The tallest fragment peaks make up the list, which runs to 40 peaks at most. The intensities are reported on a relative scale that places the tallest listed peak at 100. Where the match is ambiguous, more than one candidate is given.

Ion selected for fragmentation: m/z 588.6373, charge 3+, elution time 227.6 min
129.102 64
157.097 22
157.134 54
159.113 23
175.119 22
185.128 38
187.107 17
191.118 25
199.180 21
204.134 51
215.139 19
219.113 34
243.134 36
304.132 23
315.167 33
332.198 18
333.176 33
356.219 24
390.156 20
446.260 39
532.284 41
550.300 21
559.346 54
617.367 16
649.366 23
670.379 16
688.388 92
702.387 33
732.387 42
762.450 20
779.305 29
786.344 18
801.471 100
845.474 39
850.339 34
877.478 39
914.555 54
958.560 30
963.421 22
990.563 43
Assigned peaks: 204.134 y2; 333.176 y3; 446.260 y4; 559.346 y5; 688.388 y6; 801.471 y7; 914.555 y8; 157.097 b2; 304.132 b3; 779.305 b7; 850.339 b8; 963.421 b9; 187.107 y2-NH3; 315.167 y3-H2O; 670.379 y6-H2O; 786.344 b8-CH4SO; 129.102 a2; 157.134 internal AL-CO; 185.128 internal AL; 215.139 internal LE-CO; 243.134 internal LE; 356.219 internal LLE
Peptide call: GVM[Oxidation]AQM[Oxidation]EALLELLEGK
Est. probability: 0.99
Modified residues: oxidation on M3 and oxidation on M6
Chemical formula: C75H130N18O26S2
Backbone bonds with an ion: 10 of 15
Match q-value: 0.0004

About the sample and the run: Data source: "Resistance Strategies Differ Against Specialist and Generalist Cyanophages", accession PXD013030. Sample conditions: organism: Synechococcus; treatment: cyanophage infection. The proteins had been digested by trypsin. The spectra come from Q Exactive, and fragmentation was by HCD.